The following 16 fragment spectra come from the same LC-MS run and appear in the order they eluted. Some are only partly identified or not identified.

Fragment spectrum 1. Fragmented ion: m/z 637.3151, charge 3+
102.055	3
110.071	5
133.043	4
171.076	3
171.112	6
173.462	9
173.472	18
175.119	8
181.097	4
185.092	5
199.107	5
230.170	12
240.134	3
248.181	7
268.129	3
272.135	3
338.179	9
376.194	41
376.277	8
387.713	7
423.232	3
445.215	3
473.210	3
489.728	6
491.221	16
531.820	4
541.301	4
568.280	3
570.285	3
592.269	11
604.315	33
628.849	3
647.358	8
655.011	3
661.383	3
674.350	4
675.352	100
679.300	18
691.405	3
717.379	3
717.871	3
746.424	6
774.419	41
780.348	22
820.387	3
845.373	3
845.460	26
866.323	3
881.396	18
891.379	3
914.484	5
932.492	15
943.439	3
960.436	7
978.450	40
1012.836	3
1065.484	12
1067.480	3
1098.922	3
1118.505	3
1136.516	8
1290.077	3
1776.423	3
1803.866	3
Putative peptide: [TMT6plex]-TGSEAVASPTTSTN[Deamidated]SNR
Posterior probability: 99%
Runners-up: none close
Identified fragments: 675.352 (b(5)+), 376.194 (y(3)+), 774.419 (b(6)+), 978.450 (y(9)+), 604.315 (b(4)+), 845.460 (b(7)+), 780.348 (y(7)+), 881.396 (y(8)+), 679.300 (y(6)+), 491.221 (y(4)+), 932.492 (b(8)+), 230.170 (cleaved tag), 1065.484 (y(10)+), 592.269 (y(5)+), 1136.516 (y(11)+), 647.358 (a(5)+), 175.119 (y(1)+), 960.436 (y(9)-H2O+), 171.112 (internal AV), 746.424 (a(6)+), 489.728 (y(9)++), 914.484 (b(8)-H2O+), 199.107 (internal PT), 185.092 (internal SP), 181.097 (internal PT-H2O), 1118.505 (y(11)-H2O+), 473.210 (y(4)-H2O+), 102.055 (Imm-E), 272.135 (y(2)-NH3+)

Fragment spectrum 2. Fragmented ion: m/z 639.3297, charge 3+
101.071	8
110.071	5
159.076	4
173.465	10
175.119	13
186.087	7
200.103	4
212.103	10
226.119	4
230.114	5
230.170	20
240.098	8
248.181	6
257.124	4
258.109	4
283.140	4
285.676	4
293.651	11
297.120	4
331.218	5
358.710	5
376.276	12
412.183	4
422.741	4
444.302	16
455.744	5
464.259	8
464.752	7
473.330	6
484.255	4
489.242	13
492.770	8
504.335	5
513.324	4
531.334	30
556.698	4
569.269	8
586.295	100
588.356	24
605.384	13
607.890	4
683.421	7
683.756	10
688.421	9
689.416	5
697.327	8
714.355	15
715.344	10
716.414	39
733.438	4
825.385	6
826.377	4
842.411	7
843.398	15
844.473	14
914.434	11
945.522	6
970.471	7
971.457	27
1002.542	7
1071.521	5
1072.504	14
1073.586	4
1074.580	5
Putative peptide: [TMT6plex]-TLSGQQTGAQ[Deamidated]QPGGAER
Posterior probability: 70%
Runners-up: [TMT6plex]-TLSGQQTGAQQ[Deamidated]PGGAER (25%)
Positional isomers that this scan does not fully resolve.
Identified fragments for the leading candidate: 586.295 (y(6)+), 716.414 (b(5)+), 531.334 (b(3)+), 971.457 (y(10)+), 588.356 (b(4)+), 230.170 (cleaved tag), 444.302 (b(2)+), 843.398 (y(8)+), 714.355 (y(7)+), 844.473 (b(6)+), 1072.504 (y(11)+), 489.242 (y(5)+), 175.119 (y(1)+), 293.651 (y(6)++), 914.434 (y(9)+), 212.103 (internal PGG), 688.421 (a(5)+), 697.327 (y(7)-NH3+), 101.071 (Imm-Q), 569.269 (y(6)-NH3+), 186.087 (internal GQ), 1002.542 (b(8)+), 825.385 (y(8)-H2O+), 945.522 (b(7)+), 331.218 (b(1)+), 230.114 (internal QT), 258.109 (internal Q[Deamidated]Q), 826.377 (y(8)-NH3+), 513.324 (b(3)-H2O+), 283.140 (internal QPG), 1073.586 (b(9)+), 257.124 (internal QQ), 159.076 (internal TG), 412.183 (internal Q[Deamidated]QPG), 226.119 (internal QP)

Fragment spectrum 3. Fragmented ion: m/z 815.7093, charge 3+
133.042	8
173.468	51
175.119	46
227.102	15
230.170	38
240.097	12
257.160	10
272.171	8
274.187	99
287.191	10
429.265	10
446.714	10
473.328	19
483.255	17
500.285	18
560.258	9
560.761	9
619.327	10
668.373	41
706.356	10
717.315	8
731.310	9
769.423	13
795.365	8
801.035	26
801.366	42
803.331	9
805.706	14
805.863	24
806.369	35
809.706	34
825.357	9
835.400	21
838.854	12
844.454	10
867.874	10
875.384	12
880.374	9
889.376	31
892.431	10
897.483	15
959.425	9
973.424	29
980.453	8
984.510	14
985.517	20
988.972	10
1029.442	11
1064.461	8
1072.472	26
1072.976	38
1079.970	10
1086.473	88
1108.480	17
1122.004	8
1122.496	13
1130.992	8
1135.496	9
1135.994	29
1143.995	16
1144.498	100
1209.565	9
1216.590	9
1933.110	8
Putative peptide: no peptide assigned

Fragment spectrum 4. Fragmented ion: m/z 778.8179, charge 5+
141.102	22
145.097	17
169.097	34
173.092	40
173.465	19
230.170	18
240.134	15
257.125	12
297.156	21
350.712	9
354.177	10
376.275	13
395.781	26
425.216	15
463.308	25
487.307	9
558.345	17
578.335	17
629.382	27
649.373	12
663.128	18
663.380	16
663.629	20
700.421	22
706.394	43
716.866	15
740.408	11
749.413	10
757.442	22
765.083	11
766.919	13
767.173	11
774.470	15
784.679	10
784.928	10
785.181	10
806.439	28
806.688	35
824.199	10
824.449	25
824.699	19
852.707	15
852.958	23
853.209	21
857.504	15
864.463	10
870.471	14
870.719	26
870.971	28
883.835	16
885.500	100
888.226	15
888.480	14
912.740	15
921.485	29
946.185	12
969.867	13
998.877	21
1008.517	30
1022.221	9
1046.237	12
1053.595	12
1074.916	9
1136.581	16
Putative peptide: TAAPAANASAASAADK[TMT6plex]PK[TMT6plex]DQDASEESADGK[TMT6plex]K[TMT6plex]
Posterior probability: 60%
Runners-up: none of these (40%)
Identified fragments: 173.092 (b(2)+), 395.781 (y(3)++), 230.170 (cleaved tag), 145.097 (a(2)+), 883.835 (y(16)+++), 376.275 (y(1)+), 740.408 (y(10)++), 1022.221 (y(21)+++), 1074.916 (y(23)+++)

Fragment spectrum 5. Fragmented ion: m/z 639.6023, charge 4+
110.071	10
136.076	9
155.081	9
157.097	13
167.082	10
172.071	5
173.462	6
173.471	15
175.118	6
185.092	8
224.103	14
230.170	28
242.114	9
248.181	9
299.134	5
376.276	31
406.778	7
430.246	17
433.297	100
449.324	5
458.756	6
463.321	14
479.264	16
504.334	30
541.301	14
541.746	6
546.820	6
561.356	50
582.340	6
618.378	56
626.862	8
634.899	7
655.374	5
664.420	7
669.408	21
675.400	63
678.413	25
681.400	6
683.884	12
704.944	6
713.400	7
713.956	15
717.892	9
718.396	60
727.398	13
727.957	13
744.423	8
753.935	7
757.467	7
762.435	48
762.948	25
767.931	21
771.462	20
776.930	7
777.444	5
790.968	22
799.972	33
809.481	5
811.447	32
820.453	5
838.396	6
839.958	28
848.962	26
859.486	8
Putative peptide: [TMT6plex]-RK[TMT6plex]S[Phospho]ISAAGGSVSGPSGGGAGK[TMT6plex]
Posterior probability: 90%
Runners-up: none close
Identified fragments: 433.297 (y(2)+), 675.400 (y(6)+), 718.396 (b(10)-H2O++), 618.378 (y(5)+), 561.356 (y(4)+), 762.435 (y(7)+), 799.972 (b(13)-H3PO4++), 811.447 (b(12)-H2O++), 376.276 (y(1)+), 504.334 (y(3)+), 230.170 (cleaved tag), 839.958 (b(13)-H2O++), 848.962 (b(13)++), 678.413 (b(10)-H3PO4++), 767.931 (b(11)-H2O++), 771.462 (b(12)-H3PO4++), 430.246 (y(8)++), 463.321 (b(4)-H3PO4++), 224.103 (internal SGP-H2O), 727.398 (b(10)++), 157.097 (internal PS-CO), 683.884 (b(9)++), 167.082 (internal PS-H2O), 155.081 (internal GP), 242.114 (internal SGP), 185.092 (internal PS), 859.486 (y(8)+), 626.862 (b(7)++), 744.423 (y(7)-H2O+), 634.899 (b(9)-H3PO4++), 776.930 (b(11)++), 406.778 (b(3)-H3PO4++), 458.756 (y(9)++), 546.820 (b(5)-H2O++), 582.340 (b(6)-H2O++), 820.453 (b(12)++), 299.134 (internal GPSG), 655.374 (b(8)++), 172.071 (internal GGG)

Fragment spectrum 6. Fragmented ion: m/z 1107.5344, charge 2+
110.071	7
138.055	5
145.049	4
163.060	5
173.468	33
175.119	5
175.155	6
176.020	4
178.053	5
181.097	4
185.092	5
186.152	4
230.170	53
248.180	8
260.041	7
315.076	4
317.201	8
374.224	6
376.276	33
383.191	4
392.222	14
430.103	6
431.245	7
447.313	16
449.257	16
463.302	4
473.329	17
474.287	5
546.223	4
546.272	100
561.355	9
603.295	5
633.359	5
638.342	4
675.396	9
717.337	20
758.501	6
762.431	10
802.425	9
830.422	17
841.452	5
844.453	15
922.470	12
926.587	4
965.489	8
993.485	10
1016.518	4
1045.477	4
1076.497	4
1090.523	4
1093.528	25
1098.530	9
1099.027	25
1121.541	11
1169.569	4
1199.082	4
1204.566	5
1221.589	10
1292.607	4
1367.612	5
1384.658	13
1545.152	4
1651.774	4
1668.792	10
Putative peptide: [TMT6plex]-SGGN[Deamidated]GNIYQGNC[Carbamidomethyl]SNNAK[TMT6plex]
Posterior probability: 99%
Runners-up: none close
Identified fragments: 546.272 (b(4)+), 230.170 (cleaved tag), 376.276 (y(1)+), 1093.528 (y(8)+), 1099.027 (prec-NH3++), 717.337 (b(6)+), 830.422 (b(7)+), 447.313 (y(2)+), 1384.658 (y(10)+), 922.470 (y(6)+), 1121.541 (b(9)+), 1221.589 (y(9)+), 993.485 (b(8)+), 762.431 (y(5)+), 1668.792 (y(13)+), 1098.530 (prec-H2O++), 675.396 (y(4)+), 561.355 (y(3)+), 802.425 (a(7)+), 317.201 (b(1)+), 965.489 (a(8)+), 431.245 (b(3)+), 374.224 (b(2)+), 603.295 (b(5)+), 1204.566 (y(9)-NH3+), 1367.612 (y(10)-NH3+), 1076.497 (y(8)-NH3+), 1651.774 (y(13)-NH3+), 1292.607 (b(11)+)

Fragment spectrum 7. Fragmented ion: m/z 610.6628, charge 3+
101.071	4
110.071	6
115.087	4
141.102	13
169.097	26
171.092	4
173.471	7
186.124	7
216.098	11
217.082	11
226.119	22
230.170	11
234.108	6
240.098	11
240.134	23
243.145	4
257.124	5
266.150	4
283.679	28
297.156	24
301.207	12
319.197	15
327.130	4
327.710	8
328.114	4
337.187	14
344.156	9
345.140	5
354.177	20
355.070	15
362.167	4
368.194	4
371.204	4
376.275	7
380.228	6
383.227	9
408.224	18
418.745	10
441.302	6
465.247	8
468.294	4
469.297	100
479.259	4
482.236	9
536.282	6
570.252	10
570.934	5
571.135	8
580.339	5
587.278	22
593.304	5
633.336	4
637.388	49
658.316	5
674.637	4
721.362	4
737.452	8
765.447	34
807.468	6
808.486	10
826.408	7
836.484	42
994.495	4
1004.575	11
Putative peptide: [TMT6plex]-APAPAQAPAPAAPQQQS
Posterior probability: 99%
Runners-up: none close
Identified fragments: 469.297 (b(3)+), 637.388 (b(5)+), 836.484 (b(7)+), 765.447 (b(6)+), 169.097 (internal PA), 297.156 (internal PAQ), 240.134 (internal APA), 587.278 (y(5)+), 226.119 (internal PQ), 354.177 (internal PQQ), 408.224 (internal PAPAA), 337.187 (internal PAPA), 141.102 (internal PA-CO), 301.207 (b(1)+), 216.098 (y(2)-H2O+), 1004.575 (b(9)+), 230.170 (cleaved tag), 217.082 (y(2)-NH3+), 570.252 (y(5)-NH3+), 808.486 (a(7)+), 482.236 (internal PQQQ), 344.156 (y(3)-H2O+), 465.247 (internal PAPAQ), 737.452 (a(6)+), 826.408 (y(8)+), 536.282 (internal PAPAQA), 441.302 (a(3)+), 234.108 (y(2)+), 257.124 (internal QQ), 593.304 (internal PAAPQQ), 658.316 (y(6)+), 345.140 (y(3)-NH3+), 994.495 (y(10)+), 101.071 (Imm-Q), 362.167 (y(3)+), 266.150 (internal PAP), 368.194 (internal APAQ)

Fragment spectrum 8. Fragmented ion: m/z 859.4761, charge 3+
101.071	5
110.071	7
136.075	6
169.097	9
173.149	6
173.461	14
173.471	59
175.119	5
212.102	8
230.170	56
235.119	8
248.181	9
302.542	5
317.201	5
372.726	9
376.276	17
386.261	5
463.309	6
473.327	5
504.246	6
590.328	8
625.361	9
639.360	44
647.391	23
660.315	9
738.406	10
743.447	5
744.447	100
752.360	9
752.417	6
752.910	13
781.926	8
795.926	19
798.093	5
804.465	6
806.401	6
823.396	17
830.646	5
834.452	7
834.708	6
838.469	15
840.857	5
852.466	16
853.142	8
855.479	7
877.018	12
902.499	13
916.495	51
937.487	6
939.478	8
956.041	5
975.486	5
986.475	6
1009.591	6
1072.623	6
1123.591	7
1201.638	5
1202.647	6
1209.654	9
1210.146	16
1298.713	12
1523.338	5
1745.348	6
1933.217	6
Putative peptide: [TMT6plex]-SSSSSSAPK[TMT6plex]PESLQPPSSK[TMT6plex] at M+1
Posterior probability: 99%
Runners-up: none close
Identified fragments: 744.447 (y(5)+), 230.170 (cleaved tag), 916.495 (b(14)++), 639.360 (b(9)++), 647.391 (y(4)+), 795.926 (b(12)++), 376.276 (y(1)+), 823.396 (b(7)+), 852.466 (b(13)++), 877.018 (y(12)++), 1298.713 (y(10)+), 169.097 (internal AP), 372.726 (y(5)++), 752.360 (b(6)+), 853.142 (prec-H2O+++), 855.479 (y(6)-NH3+), 752.417 (b(11)++), 463.309 (y(2)+), 1072.623 (y(8)+), 317.201 (b(1)+), 956.041 (y(14)++), 101.071 (Imm-Q)

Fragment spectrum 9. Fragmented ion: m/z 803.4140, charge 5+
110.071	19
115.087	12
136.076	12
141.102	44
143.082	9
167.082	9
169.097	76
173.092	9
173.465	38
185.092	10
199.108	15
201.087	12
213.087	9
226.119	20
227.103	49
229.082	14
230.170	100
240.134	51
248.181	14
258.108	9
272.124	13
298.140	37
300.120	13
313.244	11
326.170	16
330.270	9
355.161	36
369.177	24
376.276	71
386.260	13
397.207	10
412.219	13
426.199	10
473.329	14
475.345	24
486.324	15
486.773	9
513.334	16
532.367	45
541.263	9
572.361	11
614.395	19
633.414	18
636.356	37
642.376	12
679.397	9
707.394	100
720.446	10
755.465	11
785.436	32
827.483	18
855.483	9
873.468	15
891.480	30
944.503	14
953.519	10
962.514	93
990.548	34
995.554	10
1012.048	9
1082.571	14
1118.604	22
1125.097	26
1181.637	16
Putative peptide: [TMT6plex]-VSGYAPSVQQSEETAPEVPTSTRPTSTTSSSTGVK[TMT6plex] at M+1
Posterior probability: 85%
Runners-up: none of these (15%)
Identified fragments: 230.170 (cleaved tag), 707.394 (b(5)+), 962.514 (y(17)++), 376.276 (y(1)+), 532.367 (y(3)+), 636.356 (b(4)+), 298.140 (internal APE), 990.548 (b(8)+), 891.480 (b(7)+), 1125.097 (y(20)++), 475.345 (y(2)+), 1118.604 (b(9)+), 633.414 (y(4)+), 326.170 (internal PEV), 873.468 (b(7)-H2O+), 412.219 (internal PSVQ), 136.076 (Imm-Y), 995.554 (y(8)+), 397.207 (internal APEV), 720.446 (y(5)+), 679.397 (a(5)+), 1012.048 (y(18)++)

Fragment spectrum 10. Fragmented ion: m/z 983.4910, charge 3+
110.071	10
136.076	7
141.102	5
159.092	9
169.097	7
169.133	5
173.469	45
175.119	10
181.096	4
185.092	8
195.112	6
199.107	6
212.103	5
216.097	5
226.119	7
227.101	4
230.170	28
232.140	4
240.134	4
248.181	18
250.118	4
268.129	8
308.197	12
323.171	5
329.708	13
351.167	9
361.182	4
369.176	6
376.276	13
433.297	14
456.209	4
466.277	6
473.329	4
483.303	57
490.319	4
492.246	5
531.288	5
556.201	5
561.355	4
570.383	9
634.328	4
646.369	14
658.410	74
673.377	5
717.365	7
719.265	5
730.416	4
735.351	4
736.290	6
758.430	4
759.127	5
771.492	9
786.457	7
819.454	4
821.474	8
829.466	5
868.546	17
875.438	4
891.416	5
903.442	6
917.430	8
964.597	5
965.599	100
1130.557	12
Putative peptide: DGATNNYSTSPTSSTPSTTLPPLPQGK[TMT6plex]
Posterior probability: 90%
Runners-up: none close
Identified fragments: 965.599 (y(7)+), 658.410 (y(4)+), 483.303 (y(7)++), 230.170 (cleaved tag), 868.546 (y(6)+), 433.297 (y(2)+), 329.708 (y(4)++), 376.276 (y(1)+), 308.197 (internal LPP), 771.492 (y(5)+), 185.092 (internal SP), 136.076 (Imm-Y), 226.119 (internal PQ), 736.290 (b(7)+), 195.112 (internal PP), 199.107 (internal PT), 216.097 (a(3)+), 719.265 (b(7)-NH3+), 556.201 (b(6)-NH3+), 561.355 (y(3)+), 181.096 (internal PT-H2O)

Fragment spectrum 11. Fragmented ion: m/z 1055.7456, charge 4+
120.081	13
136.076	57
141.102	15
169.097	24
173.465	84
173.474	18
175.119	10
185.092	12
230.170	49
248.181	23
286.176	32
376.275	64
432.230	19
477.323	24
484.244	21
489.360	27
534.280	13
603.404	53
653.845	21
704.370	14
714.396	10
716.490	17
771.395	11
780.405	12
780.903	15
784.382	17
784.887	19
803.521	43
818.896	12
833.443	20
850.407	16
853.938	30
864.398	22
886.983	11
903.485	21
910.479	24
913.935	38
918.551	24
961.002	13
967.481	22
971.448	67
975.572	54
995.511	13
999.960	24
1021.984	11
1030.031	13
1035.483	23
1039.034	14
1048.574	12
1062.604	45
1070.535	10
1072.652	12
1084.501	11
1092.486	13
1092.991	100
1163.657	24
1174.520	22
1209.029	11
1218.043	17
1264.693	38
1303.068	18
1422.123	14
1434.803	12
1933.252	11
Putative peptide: [TMT6plex]-AC[Carbamidomethyl]TTVAPHVLC[Carbamidomethyl]YQQTFWNSN[Deamidated]GNYINSNLNHGHNR at M+2
Posterior probability: 20%
Runners-up: [TMT6plex]-AC[Carbamidomethyl]TTVAPHVLC[Carbamidomethyl]YQQTFWNSNGNYINSNLNHGHN[Deamidated]R at M+2 (5%); [TMT6plex]-AC[Carbamidomethyl]TTVAPHVLC[Carbamidomethyl]YQQTFWN[Deamidated]SNGNYINSNLNHGHNR at M+2 (5%); [TMT6plex]-AC[Carbamidomethyl]TTVAPHVLC[Carbamidomethyl]YQQTFWNSNGNYINSNLN[Deamidated]HGHNR at M+2 (5%); none of these (65%)
Identified fragments for the leading candidate: 136.076 (Imm-Y), 230.170 (cleaved tag), 833.443 (b(6)+), 534.280 (b(8)++), 120.081 (Imm-F), 175.119 (y(1)+)

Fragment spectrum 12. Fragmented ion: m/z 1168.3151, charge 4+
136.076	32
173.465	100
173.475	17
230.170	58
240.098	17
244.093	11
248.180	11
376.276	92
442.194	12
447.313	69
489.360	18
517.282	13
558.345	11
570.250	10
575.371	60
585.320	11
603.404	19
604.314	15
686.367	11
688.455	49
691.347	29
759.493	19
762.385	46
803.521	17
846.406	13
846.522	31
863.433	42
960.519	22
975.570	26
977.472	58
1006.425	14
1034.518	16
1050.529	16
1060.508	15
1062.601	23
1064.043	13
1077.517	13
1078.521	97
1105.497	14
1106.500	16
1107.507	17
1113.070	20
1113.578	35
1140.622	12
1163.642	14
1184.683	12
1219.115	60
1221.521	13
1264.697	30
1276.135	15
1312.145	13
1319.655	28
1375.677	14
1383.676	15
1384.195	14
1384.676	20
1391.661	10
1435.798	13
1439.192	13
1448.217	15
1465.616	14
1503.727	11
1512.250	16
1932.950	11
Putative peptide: [TMT6plex]-EASSSATNTPTNEQQQQSNPDVNLNREETEYMSALQAK[TMT6plex] at M+1
Posterior probability: 55%
Runners-up: [TMT6plex]-EASSSATNTPTN[Deamidated]EQQQQSNPDVNLNREETEYMSALQAK[TMT6plex] (25%); none of these (20%)
Identified fragments for the leading candidate: 1078.521 (b(9)+), 376.276 (y(1)+), 447.313 (y(2)+), 575.371 (y(3)+), 1219.115 (y(19)++), 230.170 (cleaved tag), 977.472 (b(8)+), 688.455 (y(4)+), 762.385 (b(6)+), 863.433 (b(7)+), 1113.578 (y(17)++ isotope), 136.076 (Imm-Y), 846.522 (y(6)+), 691.347 (b(5)+), 1319.655 (y(21)++), 1113.070 (y(17)++), 759.493 (y(5)+), 1050.529 (a(9)+), 1060.508 (b(9)-H2O+), 604.314 (b(4)+), 1383.676 (y(22)++), 1276.135 (y(20)++), 1439.192 (y(23)-NH3++), 517.282 (b(3)+), 1140.622 (y(8)+), 442.194 (internal PTNE), 558.345 (y(3)-NH3+), 244.093 (internal NE), 570.250 (internal PTNEQ)

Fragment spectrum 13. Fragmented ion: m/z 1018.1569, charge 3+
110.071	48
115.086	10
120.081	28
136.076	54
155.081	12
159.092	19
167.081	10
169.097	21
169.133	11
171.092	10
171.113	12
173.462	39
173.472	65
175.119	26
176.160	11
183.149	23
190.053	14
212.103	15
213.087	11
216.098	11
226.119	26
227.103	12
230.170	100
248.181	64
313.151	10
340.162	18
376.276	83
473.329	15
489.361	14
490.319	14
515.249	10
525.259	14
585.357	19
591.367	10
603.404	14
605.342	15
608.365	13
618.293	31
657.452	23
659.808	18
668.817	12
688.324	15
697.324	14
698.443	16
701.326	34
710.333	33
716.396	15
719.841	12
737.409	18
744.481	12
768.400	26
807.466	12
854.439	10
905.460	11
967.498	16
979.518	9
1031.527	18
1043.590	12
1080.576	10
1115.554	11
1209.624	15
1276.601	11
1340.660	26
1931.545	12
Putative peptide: [TMT6plex]-MMIYHGSADTTIYPQN[Deamidated]FN[Deamidated]ETMK[TMT6plex]
Posterior probability: 35%
Runners-up: [TMT6plex]-MMIYHGSADTTIYPQN[Deamidated]FNETMK[TMT6plex] at M+1 (20%); [TMT6plex]-MMIYHGSADTTIYPQ[Deamidated]NFN[Deamidated]ETMK[TMT6plex] (15%); [TMT6plex]-MMIYHGSADTTIYPQ[Deamidated]N[Deamidated]FNETMK[TMT6plex] (10%); none of these (20%)
Identified fragments for the leading candidate: 230.170 (cleaved tag), 376.276 (y(1)+), 136.076 (Imm-Y), 110.071 (Imm-H), 710.333 (b(11)-H2O++), 618.293 (b(9)++), 120.081 (Imm-F), 768.400 (b(4)+), 737.409 (y(4)+), 659.808 (b(10)-H2O++), 605.342 (b(3)+), 525.259 (b(7)++), 608.365 (y(3)+), 668.817 (b(10)++), 905.460 (b(5)+), 216.098 (internal GSA)

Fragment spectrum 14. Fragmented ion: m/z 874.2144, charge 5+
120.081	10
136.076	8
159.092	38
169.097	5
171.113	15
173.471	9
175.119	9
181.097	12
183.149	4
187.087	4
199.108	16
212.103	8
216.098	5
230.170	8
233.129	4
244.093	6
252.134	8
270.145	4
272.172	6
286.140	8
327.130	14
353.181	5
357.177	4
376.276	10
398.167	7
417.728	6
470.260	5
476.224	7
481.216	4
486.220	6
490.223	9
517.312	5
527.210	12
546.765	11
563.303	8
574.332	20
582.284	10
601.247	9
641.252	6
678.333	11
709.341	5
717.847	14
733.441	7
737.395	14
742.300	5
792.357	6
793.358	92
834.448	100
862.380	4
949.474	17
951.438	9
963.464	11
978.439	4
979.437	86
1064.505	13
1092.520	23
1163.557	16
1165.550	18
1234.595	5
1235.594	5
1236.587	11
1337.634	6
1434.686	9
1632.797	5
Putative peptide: [TMT6plex]-FADDDWLAAN[Deamidated]GLLPNDAENTSSSVPTPTATDDPYGGATIR at M+1
Posterior probability: 40%
Runners-up: [TMT6plex]-FADDDWLAAN[Deamidated]GLLPN[Deamidated]DAENTSSSVPTPTATDDPYGGATIR (15%); [TMT6plex]-FADDDWLAAN[Deamidated]GLLPNDAEN[Deamidated]TSSSVPTPTATDDPYGGATIR (15%); [TMT6plex]-FADDDWLAANGLLPN[Deamidated]DAENTSSSVPTPTATDDPYGGATIR at M+1 (10%); none of these (20%)
Identified fragments for the leading candidate: 834.448 (y(8)+), 793.358 (b(5)+), 979.437 (b(6)+), 159.092 (Imm-W), 1092.520 (b(7)+), 574.332 (y(6)+), 1165.550 (y(11)+), 949.474 (y(9)+), 199.108 (internal PT), 1163.557 (b(8)+), 171.113 (internal GL), 327.130 (internal PND), 737.395 (y(7)+), 717.847 (y(14)++), 1064.505 (y(10)+), 181.097 (internal PT-H2O), 527.210 (internal PNDAE), 1236.587 (y(12)+), 678.333 (b(4)+), 120.081 (Imm-F), 601.247 (internal PTATDD), 951.438 (a(6)+), 1434.686 (y(14)+), 175.119 (y(1)+), 286.140 (internal N[Deamidated]GL), 252.134 (internal PTA-H2O), 563.303 (b(3)+), 136.076 (Imm-Y), 212.103 (internal PN), 230.170 (cleaved tag), 398.167 (internal PNDA), 641.252 (internal PNDAEN), 417.728 (y(8)++), 244.093 (internal EN), 486.220 (internal PTATD), 1337.634 (y(13)+), 709.341 (y(14)-NH3++), 517.312 (y(5)+), 1235.594 (b(9)+ isotope), 216.098 (internal NT), 1234.595 (b(9)+), 270.145 (internal PTA), 357.177 (internal AN[Deamidated]GL)

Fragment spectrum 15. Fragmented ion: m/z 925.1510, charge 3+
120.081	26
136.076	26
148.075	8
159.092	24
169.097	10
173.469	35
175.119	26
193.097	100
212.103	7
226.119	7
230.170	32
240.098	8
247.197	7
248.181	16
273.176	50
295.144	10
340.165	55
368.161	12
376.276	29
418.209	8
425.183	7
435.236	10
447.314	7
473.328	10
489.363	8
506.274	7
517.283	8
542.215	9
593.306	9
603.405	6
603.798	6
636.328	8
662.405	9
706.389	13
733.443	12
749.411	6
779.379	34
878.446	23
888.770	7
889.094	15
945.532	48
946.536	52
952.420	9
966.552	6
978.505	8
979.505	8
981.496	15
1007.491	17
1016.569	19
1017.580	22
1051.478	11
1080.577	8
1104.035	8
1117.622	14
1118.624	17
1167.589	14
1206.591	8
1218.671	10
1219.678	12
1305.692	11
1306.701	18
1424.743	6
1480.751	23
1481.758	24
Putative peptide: [TMT6plex]-ATDFDVEQALSSTTNANYTLIIR at M+1
Posterior probability: 80%
Runners-up: none of these (20%)
Identified fragments: 946.536 (y(8)-NH3+), 779.379 (b(5)+), 230.170 (cleaved tag), 120.081 (Imm-F), 136.076 (Imm-Y), 175.119 (y(1)+), 878.446 (b(6)+), 1007.491 (b(7)+), 517.283 (b(3)+), 1206.591 (b(9)+)

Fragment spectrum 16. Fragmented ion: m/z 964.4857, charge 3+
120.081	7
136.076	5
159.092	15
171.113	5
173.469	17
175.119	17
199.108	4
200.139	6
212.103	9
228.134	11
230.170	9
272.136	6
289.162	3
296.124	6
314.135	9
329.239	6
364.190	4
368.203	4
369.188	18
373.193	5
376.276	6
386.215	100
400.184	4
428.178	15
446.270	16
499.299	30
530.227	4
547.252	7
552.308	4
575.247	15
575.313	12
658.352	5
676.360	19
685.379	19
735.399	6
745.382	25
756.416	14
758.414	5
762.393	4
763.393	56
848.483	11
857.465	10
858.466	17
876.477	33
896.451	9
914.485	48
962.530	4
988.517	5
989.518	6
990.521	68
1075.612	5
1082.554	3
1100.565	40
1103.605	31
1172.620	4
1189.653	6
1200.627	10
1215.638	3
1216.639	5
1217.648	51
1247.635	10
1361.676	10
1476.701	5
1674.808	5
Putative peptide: [TMT6plex]-VNETSIN[Deamidated]LNPTDNFWGTAWIPNR at M+2
Posterior probability: 55%
Runners-up: [TMT6plex]-VN[Deamidated]ETSINLNPTDNFWGTAWIPNR at M+2 (30%)
Identified fragments for the leading candidate: 386.215 (y(3)+), 990.521 (b(7)+ 2nd isotope), 1217.648 (b(9)+ 2nd isotope), 914.485 (y(8)+), 1100.565 (y(9)+), 499.299 (y(4)+), 685.379 (y(5)+), 369.188 (y(3)-NH3+), 858.466 (y(7)+ isotope), 175.119 (y(1)+), 159.092 (Imm-W), 575.247 (internal PTDNF), 428.178 (internal NPTD), 756.416 (y(6)+), 228.134 (internal LN), 857.465 (y(7)+), 1361.676 (y(11)+), 1247.635 (y(10)+), 314.135 (internal PTD), 230.170 (cleaved tag), 212.103 (internal NP), 120.081 (Imm-F), 989.518 (b(7)+ isotope), 296.124 (internal PTD-H2O), 272.136 (y(2)-NH3+), 200.139 (internal LN-CO), 329.239 (b(1)+), 1476.701 (y(12)+), 1216.639 (b(9)+ isotope), 1674.808 (y(14)+), 988.517 (b(7)+), 171.113 (internal PT-CO), 199.108 (internal PT), 368.203 (y(3)-H2O+), 1215.638 (b(9)+), 1082.554 (y(9)-H2O+), 289.162 (y(2)+)

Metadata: Sampled organism(s): Thermochaetoides thermophila. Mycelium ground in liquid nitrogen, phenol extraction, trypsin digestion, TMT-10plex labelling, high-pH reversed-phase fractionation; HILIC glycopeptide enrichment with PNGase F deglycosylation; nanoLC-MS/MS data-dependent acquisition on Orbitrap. Conditions of this sample: strain: CGMCC 3.17990; material: mycelium; medium: CCM medium; time: 3 days growth; temperature: 30, 50 and 55 °C mixed in one TMT set; fraction: 2. Digested with trypsin. Run on Q Exactive Plus, fragmented with HCD.